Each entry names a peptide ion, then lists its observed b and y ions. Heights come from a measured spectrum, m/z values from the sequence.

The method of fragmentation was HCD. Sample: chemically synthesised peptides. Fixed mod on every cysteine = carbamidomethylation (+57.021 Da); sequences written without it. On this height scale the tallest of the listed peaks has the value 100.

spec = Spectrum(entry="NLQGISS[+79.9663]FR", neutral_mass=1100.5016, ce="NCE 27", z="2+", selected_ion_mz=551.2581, msms=[(175.119, 16, "y1"), (228.134, 59, "b2"), (356.193, 43, "b3"), (413.214, 11, "b4"), (437.695, 31, "y7^2"), (494.237, 17, "y8^2"), (576.218, 26, "y4"), (689.302, 4, "y5"), (746.323, 100, "y6"), (874.382, 5, "y7")])

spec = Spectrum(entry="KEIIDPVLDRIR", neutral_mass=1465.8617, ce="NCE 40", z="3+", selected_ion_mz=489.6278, msms=[(175.119, 10, "y1"), (222.656, 6, "y3^2"), (258.145, 2, "b2"), (288.203, 3, "y2"), (336.711, 2, "y5^2"), (371.229, 2, "b3"), (386.245, 2, "y6^2"), (434.772, 100, "y7^2"), (444.304, 7, "y3"), (492.285, 3, "y8^2"), (548.827, 4, "y9^2"), (599.340, 2, "b5"), (605.369, 8, "y10^2"), (669.891, 6, "y11^2"), (672.415, 2, "y5"), (771.484, 1, "y6"), (868.536, 4, "y7"), (983.563, 1, "y8")])

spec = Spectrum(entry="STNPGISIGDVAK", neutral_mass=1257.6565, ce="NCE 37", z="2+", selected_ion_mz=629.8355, msms=[(147.113, 22, "y1"), (189.087, 23, "b2"), (218.150, 30, "y2"), (303.130, 7, "b3"), (317.218, 29, "y3"), (432.245, 12, "y4"), (457.204, 3, "b5"), (478.774, 39, "y10^2"), (489.267, 66, "y5"), (570.288, 2, "b6"), (602.351, 33, "y6"), (689.383, 100, "y7"), (802.467, 24, "y8"), (859.488, 50, "y9"), (956.541, 89, "y10"), (1070.584, 5, "y11")])

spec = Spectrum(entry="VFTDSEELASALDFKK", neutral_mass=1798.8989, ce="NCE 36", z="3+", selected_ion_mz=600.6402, msms=[(147.113, 17, "y1"), (247.144, 35, "b2"), (275.208, 24, "y2"), (348.192, 3, "b3"), (404.732, 4, "y7^2"), (422.276, 44, "y3"), (537.303, 37, "y4"), (625.835, 3, "y11^2"), (650.387, 32, "y5"), (669.351, 3, "y12^2"), (721.424, 30, "y6"), (726.864, 3, "y13^2"), (777.388, 4, "y14^2"), (808.336, 6, "b7"), (808.456, 87, "y7"), (879.493, 100, "y8"), (992.578, 45, "y9"), (1121.620, 28, "y10"), (1250.663, 5, "y11"), (1337.695, 9, "y12")])